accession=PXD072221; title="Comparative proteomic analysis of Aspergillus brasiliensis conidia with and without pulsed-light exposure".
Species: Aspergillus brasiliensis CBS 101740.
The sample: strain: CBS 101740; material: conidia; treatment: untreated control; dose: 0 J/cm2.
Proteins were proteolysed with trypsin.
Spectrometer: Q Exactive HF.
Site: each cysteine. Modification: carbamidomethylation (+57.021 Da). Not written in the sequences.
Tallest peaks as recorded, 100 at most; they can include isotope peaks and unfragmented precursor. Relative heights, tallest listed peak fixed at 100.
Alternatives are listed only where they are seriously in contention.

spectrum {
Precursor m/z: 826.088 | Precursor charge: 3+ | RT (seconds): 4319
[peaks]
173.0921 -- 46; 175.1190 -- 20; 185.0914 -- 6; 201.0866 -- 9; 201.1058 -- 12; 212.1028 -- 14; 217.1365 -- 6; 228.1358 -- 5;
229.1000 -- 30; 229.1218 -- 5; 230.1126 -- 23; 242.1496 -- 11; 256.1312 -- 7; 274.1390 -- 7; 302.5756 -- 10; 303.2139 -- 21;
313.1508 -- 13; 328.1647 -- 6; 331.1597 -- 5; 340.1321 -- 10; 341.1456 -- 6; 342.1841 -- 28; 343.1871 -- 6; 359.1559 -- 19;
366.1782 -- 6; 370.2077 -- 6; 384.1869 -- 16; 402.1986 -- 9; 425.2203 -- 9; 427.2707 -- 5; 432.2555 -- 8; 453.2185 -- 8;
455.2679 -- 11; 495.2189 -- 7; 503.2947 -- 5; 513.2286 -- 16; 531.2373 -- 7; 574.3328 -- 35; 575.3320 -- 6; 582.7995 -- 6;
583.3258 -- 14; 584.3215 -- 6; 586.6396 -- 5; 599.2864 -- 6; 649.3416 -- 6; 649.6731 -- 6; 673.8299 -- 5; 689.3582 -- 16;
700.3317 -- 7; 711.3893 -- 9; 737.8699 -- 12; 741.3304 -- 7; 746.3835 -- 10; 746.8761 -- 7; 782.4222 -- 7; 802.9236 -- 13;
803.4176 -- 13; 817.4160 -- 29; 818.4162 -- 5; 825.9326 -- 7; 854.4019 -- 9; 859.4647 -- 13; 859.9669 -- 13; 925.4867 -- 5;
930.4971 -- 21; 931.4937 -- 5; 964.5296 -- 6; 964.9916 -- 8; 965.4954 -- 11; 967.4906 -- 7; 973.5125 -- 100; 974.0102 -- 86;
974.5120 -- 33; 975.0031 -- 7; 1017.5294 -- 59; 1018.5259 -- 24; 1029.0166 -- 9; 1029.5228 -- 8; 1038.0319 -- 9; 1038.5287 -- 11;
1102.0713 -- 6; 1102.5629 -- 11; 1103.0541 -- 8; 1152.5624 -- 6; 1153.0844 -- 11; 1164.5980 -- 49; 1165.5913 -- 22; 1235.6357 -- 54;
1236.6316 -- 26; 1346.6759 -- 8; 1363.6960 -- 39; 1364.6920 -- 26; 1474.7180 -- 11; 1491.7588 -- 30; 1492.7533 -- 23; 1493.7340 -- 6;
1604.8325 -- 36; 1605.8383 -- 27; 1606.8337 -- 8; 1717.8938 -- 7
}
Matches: {"TATGAEPMILQQAFSLQDAAEKR": "99%"}
Chemical formula: C106H174N30O36S | Calculated monoisotopic mass: 2475.2428 Da | Matched intensity: 85% | Taxon: Aspergillus brasiliensis | Precursor neutral mass: 2475.242 Da | Residues whose order the peaks leave open: T1-A2, P7-M8
Labelled peaks:
175.1190  y1
303.2139  y2
432.2555  y3
503.2947  y4
574.3328  y5
689.3582  y6
817.4160  y7
930.4971  y8
1017.5294  y9
1164.5980  y10
582.7995  y10++
1235.6357  y11
1363.6960  y12
1491.7588  y13
746.3835  y13++
1604.8325  y14
802.9236  y14++
859.4647  y15++
973.5125  y17++
1038.0319  y18++
1102.0713  y20++
173.0921  b2
274.1390  b3
331.1597  b4
402.1986  b5
531.2373  b6
1346.6759  y12-NH3
673.8299  y12-NH3++
1474.7180  y13-NH3
737.8699  y13-NH3++
964.9916  y17-NH3++
1029.0166  y18-H2O++
256.1312  b3-H2O
313.1508  b4-H2O
384.1869  b5-H2O
513.2286  b6-H2O
741.3304  b8-H2O
854.4019  b9-H2O
967.4906  b10-H2O
201.0866  internal AE
201.1058  internal PM-CO
212.1028  internal ATG-H2O
229.1000  internal PM
230.1126  internal ATG
242.1496  internal LQ
342.1841  internal PMI
359.1559  internal TGAE
370.2077  internal LQQ
455.2679  internal PMIL
583.3258  internal PMILQ
711.3893  internal PMILQQ
343.1871  internal PMI isotope
575.3320  y5 isotope
818.4162  y7 isotope
859.9669  y15++ isotope
931.4937  y8 isotope
965.4954  y17-NH3++ isotope
974.0102  y17++ isotope
974.5120  y17++ 2nd isotope
1018.5259  y9 isotope
1029.5228  y18-H2O++ isotope
1038.5287  y18++ isotope
1165.5913  y10 isotope
1236.6316  y11 isotope
1364.6920  y12 isotope
1492.7533  y13 isotope
1605.8383  y14 isotope
1606.8337  y14 2nd isotope